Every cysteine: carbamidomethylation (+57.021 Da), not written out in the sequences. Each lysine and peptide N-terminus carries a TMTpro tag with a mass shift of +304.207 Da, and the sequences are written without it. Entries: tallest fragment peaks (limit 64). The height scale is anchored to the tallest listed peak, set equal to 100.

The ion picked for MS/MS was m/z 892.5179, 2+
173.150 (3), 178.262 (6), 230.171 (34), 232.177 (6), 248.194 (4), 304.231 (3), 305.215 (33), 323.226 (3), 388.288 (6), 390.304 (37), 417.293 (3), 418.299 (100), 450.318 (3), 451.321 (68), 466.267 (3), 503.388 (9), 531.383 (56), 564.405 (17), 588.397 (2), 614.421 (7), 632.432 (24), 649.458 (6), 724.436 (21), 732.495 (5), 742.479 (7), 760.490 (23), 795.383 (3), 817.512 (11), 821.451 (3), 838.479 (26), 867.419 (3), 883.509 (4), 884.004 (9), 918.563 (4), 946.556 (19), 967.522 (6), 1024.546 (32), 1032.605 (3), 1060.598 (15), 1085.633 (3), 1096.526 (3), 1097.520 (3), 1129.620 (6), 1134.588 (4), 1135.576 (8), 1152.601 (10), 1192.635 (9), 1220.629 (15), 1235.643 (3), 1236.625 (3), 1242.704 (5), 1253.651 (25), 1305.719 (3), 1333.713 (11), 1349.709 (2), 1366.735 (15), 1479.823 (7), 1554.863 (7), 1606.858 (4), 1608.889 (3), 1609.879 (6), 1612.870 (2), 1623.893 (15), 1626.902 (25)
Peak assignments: [(451.321, "y1 +K"), (564.405, "y2 +I"), (724.436, "y3 +C"), (838.479, "y4 +N"), (967.522, "y5 +E"), (1024.546, "y6 +G"), (1152.601, "y7 +Q"), (1253.651, "y8 +T"), (1366.735, "y9 +I"), (418.299, "b1 +L"), (531.383, "b2 +I"), (632.432, "b3 +T"), (760.490, "b4 +Q"), (817.512, "b5 +G"), (946.556, "b6 +E"), (1060.598, "b7 +N"), (1220.629, "b8 +C"), (1333.713, "b9 +I"), (821.451, "y4-NH3"), (1134.588, "y7-H2O"), (1135.576, "y7-NH3"), (1235.643, "y8-H2O"), (1236.625, "y8-NH3"), (1349.709, "y9-NH3"), (614.421, "b3-H2O"), (742.479, "b4-H2O"), (390.304, "a1"), (503.388, "a2"), (732.495, "a4"), (918.563, "a6"), (1032.605, "a7"), (1192.635, "a8"), (1305.719, "a9"), (883.509, "p-H2O 2+"), (884.004, "p-NH3 2+"), (305.215, "tag ion")]
Possible sequences:
1. LITQGENCIK (very strong)
PTMs: only the fixed ones; Calculated monoisotopic mass: 1783.0159 Da; Precursor mass error: +3.0 ppm; Cleavages seen: 9 of 9; Precursor neutral mass: 1783.021 Da

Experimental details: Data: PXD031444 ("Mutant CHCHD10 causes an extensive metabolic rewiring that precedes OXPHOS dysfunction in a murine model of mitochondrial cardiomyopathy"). Biological source: Mus musculus. Conditions of this sample: material: heart. Enzymatic digestion was performed using trypsin. The mass spectrometer used was Orbitrap Fusion Lumos, with HCD as the fragmentation method.